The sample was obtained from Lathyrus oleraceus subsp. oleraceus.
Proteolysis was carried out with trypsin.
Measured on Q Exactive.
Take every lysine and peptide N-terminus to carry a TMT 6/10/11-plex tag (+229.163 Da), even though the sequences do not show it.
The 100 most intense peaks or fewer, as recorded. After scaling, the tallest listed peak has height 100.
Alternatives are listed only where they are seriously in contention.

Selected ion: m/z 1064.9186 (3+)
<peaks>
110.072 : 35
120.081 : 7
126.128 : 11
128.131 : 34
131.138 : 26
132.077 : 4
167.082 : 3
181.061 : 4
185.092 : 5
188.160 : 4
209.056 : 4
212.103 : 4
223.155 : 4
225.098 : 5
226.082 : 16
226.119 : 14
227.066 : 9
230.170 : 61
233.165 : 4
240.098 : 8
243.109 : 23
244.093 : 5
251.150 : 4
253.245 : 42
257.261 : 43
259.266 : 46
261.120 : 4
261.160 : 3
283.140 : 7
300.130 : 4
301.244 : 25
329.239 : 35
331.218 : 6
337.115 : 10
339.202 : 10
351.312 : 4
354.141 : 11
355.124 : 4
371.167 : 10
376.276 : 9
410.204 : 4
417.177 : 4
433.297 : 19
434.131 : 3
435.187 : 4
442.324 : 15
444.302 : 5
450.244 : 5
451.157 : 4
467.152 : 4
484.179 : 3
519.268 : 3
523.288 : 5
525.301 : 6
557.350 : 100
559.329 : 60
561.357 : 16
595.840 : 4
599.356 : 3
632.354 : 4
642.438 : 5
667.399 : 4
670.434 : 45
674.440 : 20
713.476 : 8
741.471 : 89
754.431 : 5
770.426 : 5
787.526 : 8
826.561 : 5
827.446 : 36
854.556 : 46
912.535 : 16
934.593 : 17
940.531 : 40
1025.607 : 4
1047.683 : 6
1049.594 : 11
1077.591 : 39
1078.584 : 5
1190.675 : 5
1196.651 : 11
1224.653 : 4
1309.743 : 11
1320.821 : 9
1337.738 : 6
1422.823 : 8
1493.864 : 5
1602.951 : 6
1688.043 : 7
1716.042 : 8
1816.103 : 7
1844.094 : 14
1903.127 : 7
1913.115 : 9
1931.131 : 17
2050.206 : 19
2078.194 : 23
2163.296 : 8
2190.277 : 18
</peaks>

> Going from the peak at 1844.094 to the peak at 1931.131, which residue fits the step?
Peak-to-peak difference 87.037; matches serine (S), residue mass 87.032.

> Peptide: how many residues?
It has 27 residues.

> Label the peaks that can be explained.
y2 +QN: 261.120
b1 +V: 329.239
b2 +L: 442.324
b3 +D: 557.350
b4 +L: 670.434
b5 +A: 741.471
b6 +I: 854.556
b10: 1320.821
b13 +PGQ: 1602.951
b14 +L: 1716.042
b15 +Q: 1844.094
b16 +S: 1931.131
b17 +F: 2078.194
y2-H2O: 243.109
y2-NH3: 244.093
y3-H2O: 371.167
b16-H2O: 1913.115
a1: 301.244
a4: 642.438
a5: 713.476
a6: 826.561
a14: 1688.043
a15: 1816.103
a16: 1903.127
a17: 2050.206
int(PGQ): 283.140
int(GNQ): 300.130
immonium F: 120.081
intact tag: 230.170
reporter ion: 126.128
reporter ion: 128.131
reporter ion: 131.138

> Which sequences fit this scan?
VLDLAIPVNRPGQLQSFLLSGNQNQQN (prob. 99%)

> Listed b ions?
b1, b2, b3, b4, b5, b6, b10, b13, b14, b15, b16 and b17.

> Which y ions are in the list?
y2.

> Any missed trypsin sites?
No, none.

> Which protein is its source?
Vicilin (P13918, Pisum sativum), residues 146 to 172; the same sequence is also encoded elsewhere (other genes: 1).